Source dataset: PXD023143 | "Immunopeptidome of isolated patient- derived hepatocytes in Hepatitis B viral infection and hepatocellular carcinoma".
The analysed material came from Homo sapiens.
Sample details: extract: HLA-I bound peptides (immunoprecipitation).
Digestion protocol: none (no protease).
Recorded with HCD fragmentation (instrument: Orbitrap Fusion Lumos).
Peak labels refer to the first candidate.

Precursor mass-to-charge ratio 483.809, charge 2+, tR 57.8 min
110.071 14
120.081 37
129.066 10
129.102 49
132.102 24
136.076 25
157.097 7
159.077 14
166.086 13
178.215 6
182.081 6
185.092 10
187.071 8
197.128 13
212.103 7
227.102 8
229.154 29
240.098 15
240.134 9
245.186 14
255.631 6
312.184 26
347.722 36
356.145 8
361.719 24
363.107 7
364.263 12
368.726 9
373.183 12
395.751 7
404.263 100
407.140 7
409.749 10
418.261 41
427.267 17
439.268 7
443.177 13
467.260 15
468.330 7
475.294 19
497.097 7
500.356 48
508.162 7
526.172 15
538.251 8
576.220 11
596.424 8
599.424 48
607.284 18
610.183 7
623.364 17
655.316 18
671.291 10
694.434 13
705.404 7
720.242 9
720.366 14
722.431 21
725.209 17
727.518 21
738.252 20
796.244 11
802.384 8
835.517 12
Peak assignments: 599.424 -> y5; 500.356 -> y4; 418.261 -> b7^2+; 312.184 -> b5^2+; 361.719 -> b6^2+; 132.102 -> y1; 727.518 -> y6; 722.431 -> b6; 475.294 -> parent-17^2+; 623.364 -> b5; 467.260 -> b4; 240.098 -> b2; 245.186 -> y2; 694.434 -> a6; 364.263 -> y6^2+; 835.517 -> b7; 409.749 -> b7-17^2+; 212.103 -> a2; 705.404 -> b6-17; 439.268 -> a4; 468.330 -> int(VRVL)
Suggested sequence: [-17.0265]-QQKVRVLL
Certainty: 0.99
Modifications: cyclisation to pyroglutamate on the N-terminus
Molecular formula: C44H79N13O11
Explained intensity: 38%
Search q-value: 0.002
From protein: Beta-catenin-interacting protein 1 (CTNNBIP1, Q9NSA3)
Location: 17-24
Taxon: Homo sapiens
Observed mass: 965.603 Da